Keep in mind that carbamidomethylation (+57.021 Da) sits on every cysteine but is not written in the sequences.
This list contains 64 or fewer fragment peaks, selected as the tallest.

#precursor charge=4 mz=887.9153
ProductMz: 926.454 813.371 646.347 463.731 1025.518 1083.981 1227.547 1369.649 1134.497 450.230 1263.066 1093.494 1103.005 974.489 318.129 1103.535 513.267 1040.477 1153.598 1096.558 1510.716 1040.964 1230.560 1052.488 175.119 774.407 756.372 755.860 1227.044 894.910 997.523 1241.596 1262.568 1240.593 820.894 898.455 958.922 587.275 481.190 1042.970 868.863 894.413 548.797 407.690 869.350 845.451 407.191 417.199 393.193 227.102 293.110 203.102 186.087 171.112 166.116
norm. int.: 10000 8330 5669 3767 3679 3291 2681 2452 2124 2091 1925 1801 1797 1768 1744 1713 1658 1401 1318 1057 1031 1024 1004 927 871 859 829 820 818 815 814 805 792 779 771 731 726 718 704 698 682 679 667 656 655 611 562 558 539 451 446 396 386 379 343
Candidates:
* LRDDSPELVAGQTSYEM(ox)ATVEHEEAQPVSSTR, 0.99
Modifications: oxidation on M17
Formula: C147H234N42O58S
Share of listed intensity explained: 80%
Protein match: Ribonuclease E (rne, Q9HZM8)
Residues: 485-516
Taxon: Pseudomonas aeruginosa
Precursor neutral mass: 3547.632 Da
Order not fixed by the main ion series: L1-S5, P6-E7, A18-T19, P27-V28, S29-T31
Identified fragments: y_1 175.119, y_4 450.230, y_6 646.347, y_7 774.407, y_8 845.451, y_9 974.489, y_10 1103.535, y_11 1240.593, y_12 1369.649, y_15(2+) 820.894, y_16(2+) 894.413, y_17(2+) 958.922, y_18(2+) 1040.477, y_19(2+) 1083.981, y_20(2+) 1134.497, y_22(2+) 1227.044, y_23(2+) 1262.568, b_5 587.275, b_7 813.371, b_7(2+) 407.191, b_8 926.454, b_8(2+) 463.731, b_9 1025.518, b_9(2+) 513.267, b_10 1096.558, b_11 1153.598, b_19(2+) 1040.964, y_23-CH4SO(2+) 1230.560, a_8 898.455, a_9 997.523, int. VA 171.112, int. GQ 186.087, int. PE 227.102, int. YE 293.110, int. TSYE 481.190, y_16(2+) iso1 894.910, y_11 iso1 1241.596, y_23(2+) iso1 1263.066

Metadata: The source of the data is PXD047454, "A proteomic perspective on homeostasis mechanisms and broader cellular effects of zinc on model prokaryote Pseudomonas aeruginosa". This one is from Pseudomonas aeruginosa PAO1. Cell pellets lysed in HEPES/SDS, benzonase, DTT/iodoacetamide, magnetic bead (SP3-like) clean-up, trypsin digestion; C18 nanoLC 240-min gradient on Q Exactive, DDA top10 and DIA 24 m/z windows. The sample: material: cells; medium: M9 minimal medium; time: 16 h (mid-log phase). For digestion, trypsin was used. MS used: Q Exactive.